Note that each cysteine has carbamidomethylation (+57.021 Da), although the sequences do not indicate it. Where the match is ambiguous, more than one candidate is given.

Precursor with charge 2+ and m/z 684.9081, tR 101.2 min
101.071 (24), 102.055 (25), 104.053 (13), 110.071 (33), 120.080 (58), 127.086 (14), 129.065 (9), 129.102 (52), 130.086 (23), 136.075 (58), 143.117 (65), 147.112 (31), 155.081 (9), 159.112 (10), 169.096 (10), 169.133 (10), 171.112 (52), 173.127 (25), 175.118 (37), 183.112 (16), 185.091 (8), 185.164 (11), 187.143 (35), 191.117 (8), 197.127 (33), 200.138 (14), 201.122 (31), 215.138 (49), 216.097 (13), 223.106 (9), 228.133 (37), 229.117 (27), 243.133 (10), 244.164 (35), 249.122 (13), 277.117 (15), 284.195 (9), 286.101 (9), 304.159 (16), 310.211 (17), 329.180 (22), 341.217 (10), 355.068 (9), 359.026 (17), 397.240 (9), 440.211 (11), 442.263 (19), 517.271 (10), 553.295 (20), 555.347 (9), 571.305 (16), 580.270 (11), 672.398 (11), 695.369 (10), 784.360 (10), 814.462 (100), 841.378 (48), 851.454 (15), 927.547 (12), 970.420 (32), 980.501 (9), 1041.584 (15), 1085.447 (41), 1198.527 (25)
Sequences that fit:
* LTLNLPASTTLPK, 0.99
Mods: none; Formula: C62H109N15O19; Calculated mass: 1367.8024 Da; Error: -0.6 ppm; Share of listed intensity explained: 33%; Cleavages seen: 6 of 12; Measured neutral mass: 1367.802 Da; Stretches of unproven order: L1-T2, P6-L11
Fragment ions:
- 147.112: y1
- 244.164: y2
- 814.462: y8
- 927.547: y9
- 1041.584: y10
- 215.138: b2
- 442.263: b4
- 555.347: b5
- 129.102: y1-H2O
- 130.086: y1-NH3
- 197.127: b2-H2O
- 310.211: b3-H2O
- 187.143: a2
- 329.180: internal-TLN
- 341.217: internal-LNL
- 571.305: internal-PASTTL
Probably co-isolated: AVLDEGGFFEER [z=2] - b2 171.112, y1 175.118, b3 284.195, y2 304.159, y4 580.270, y6 784.360, y7 841.378, y8 970.420, y9 1085.447, y10 1198.527

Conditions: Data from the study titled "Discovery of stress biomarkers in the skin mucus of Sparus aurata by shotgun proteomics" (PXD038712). Sampled organism(s): Sparus aurata. Sample conditions: material: skin mucus; treatment: hypoxia. Protease for the digest: trypsin. Spectra from Q Exactive.